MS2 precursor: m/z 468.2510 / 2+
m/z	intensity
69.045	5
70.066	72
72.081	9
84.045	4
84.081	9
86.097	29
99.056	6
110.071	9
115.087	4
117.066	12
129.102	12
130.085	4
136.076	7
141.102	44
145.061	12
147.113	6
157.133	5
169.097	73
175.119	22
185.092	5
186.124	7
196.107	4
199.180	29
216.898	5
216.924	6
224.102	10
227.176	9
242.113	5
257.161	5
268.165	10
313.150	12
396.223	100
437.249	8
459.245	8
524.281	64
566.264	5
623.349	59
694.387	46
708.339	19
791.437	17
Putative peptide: GSPAVSYVR (very high, 99%)
Modifications: none; Formula: C41H66N12O13; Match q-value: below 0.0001; Residues the ladder does not order: G1-S2, Y7-V8
Labelled peaks: 396.223 y7^2, 169.097 PA internal, 70.066 immonium P, 524.281 y4, 623.349 y5, 694.387 y6, 141.102 PA-28 internal, 175.119 y1, 791.437 y7, 313.150 b4, 145.061 b2, 117.066 a2, 224.102 b3-18, 268.165 PAV internal, 72.081 immonium V, 437.249 y3, 459.245 p-18^2, 136.076 immonium Y, 257.161 y2-17, 242.113 b3, 185.092 SP internal

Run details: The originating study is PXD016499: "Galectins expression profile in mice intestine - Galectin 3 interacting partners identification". The origin of the sample is Mus musculus. Recorded for this sample: strain: C57BL/6; material: jejunum enterocytes. Proteins were subjected to digestion with trypsin. Precursor fragmentation: HCD.